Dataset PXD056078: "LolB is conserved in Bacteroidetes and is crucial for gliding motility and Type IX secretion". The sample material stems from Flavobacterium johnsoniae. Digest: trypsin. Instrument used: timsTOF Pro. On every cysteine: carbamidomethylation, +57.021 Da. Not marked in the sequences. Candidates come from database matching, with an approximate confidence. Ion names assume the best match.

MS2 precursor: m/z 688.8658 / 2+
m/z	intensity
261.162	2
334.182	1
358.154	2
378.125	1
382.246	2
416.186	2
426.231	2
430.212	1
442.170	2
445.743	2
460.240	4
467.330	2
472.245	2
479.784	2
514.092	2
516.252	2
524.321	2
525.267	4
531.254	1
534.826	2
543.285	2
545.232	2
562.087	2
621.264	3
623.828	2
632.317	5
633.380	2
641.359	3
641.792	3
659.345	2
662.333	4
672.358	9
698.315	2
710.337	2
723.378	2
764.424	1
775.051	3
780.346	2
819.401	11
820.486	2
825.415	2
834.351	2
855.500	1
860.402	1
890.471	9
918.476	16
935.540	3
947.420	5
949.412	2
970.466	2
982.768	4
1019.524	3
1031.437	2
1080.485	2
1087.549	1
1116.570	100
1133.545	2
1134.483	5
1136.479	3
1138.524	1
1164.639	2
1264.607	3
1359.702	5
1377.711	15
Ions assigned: {"b_2": 261.162, "y_4": 525.267, "y_10(2+)": 632.317, "y_6": 819.401, "y_7": 918.476, "y_8": 1019.524, "y_9": 1116.570}
Best candidate: LFPTVFFSYQK [99%]
Mods: none | Chemical formula: C70H97N13O16 | Theoretical neutral mass: 1375.7176 Da | Precursor mass error: -0.4 ppm | Bond coverage: 6 of 10 | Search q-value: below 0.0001 | Protein: TonB-dependent receptor (Fjoh_2098, A5FI41) | Organism: Flavobacterium johnsoniae | Order not shown by the fragments: S8-K11